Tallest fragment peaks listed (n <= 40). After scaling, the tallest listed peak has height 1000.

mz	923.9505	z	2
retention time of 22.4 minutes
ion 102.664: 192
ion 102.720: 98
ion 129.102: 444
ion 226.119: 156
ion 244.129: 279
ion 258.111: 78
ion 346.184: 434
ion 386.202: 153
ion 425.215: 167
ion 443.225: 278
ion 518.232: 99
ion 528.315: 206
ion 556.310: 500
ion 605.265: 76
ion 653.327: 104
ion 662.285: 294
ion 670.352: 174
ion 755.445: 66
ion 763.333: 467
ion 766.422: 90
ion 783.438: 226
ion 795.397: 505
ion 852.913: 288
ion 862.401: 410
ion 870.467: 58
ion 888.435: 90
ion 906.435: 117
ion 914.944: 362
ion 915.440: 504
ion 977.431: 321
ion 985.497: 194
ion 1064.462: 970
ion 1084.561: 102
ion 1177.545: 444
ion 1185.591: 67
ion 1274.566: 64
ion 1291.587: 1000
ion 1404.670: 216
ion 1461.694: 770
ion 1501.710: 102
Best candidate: AADKGINLSDVTGSGDNGR 0.99
PTMs: none
Chemical formula: C73H123N25O31
Calculated monoisotopic mass: 1845.8817 Da
Mass error: +2.6 ppm
Protein: Dihydrolipoamide acetyltransferase component of pyruvate dehydrogenase complex (Celly_2072, F0REB8)
Location: 257-275
Peak assignments: 346.184 (y(3)); 518.232 (y(5)); 605.265 (y(6)); 662.285 (y(7)); 763.333 (y(8)); 862.401 (y(9)); 977.431 (y(10)); 1064.462 (y(11)); 1177.545 (y(12)); 1291.587 (y(13)); 1404.670 (y(14)); 1461.694 (y(15)); 795.397 (y(16)(2+)); 852.913 (y(17)(2+)); 888.435 (y(18)(2+)); 258.111 (b(3)); 386.202 (b(4)); 443.225 (b(5)); 556.310 (b(6)); 670.352 (b(7)); 783.438 (b(8)); 870.467 (b(9)); 985.497 (b(10)); 1084.561 (b(11)); 1501.710 (b(16)); 1274.566 (y(13)-17); 425.215 (b(5)-18); 653.327 (b(7)-17); 528.315 (a(6)); 755.445 (a(8)); 914.944 (parent-18(2+)); 915.440 (parent-17(2+)); 244.129 (internal DK)

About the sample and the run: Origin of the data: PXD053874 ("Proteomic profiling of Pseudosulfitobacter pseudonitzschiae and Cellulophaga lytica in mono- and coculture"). The study covers Cellulophaga lytica and Pseudosulfitobacter pseudonitzschiae. The digesting enzyme was trypsin. Instrument: Orbitrap Exploris 480; fragmentation: HCD.